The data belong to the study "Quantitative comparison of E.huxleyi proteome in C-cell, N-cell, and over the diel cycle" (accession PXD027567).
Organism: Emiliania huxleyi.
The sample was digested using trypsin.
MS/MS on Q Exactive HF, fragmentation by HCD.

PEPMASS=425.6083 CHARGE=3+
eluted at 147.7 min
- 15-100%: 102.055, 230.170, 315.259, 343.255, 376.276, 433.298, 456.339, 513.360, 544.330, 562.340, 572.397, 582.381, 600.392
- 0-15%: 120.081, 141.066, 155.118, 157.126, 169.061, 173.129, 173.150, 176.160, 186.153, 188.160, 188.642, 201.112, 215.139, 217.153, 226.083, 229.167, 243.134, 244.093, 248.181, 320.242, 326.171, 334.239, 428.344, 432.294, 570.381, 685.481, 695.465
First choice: [TMT6plex]-LLGSLEGK[TMT6plex]
ID confidence: confident
Close rivals: none
Elemental formula: C52[13C]8H105N11[15N]2O16 | Theoretical neutral mass: 1273.8011 Da | Precursor mass error: +1.5 ppm | Explained intensity: 82% | Backbone bonds with an ion: 7 of 7 | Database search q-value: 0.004 | Measured neutral mass: 1273.803 Da | Order not shown by the fragments: none
Fragment ions: 102.06 Imm-E, 188.64 y(1)++, 215.14 int LE-CO, 217.15 y(2)++, 230.17 cleaved tag, 243.13 int LE, 315.26 a(1), 343.26 b(1), 376.28 y(1), 428.34 a(2), 433.30 y(2), 456.34 b(2), 513.36 b(3), 544.33 y(3)-H2O, 562.34 y(3), 572.40 a(4), 582.38 b(4)-H2O, 600.39 b(4), 695.47 b(5)-H2O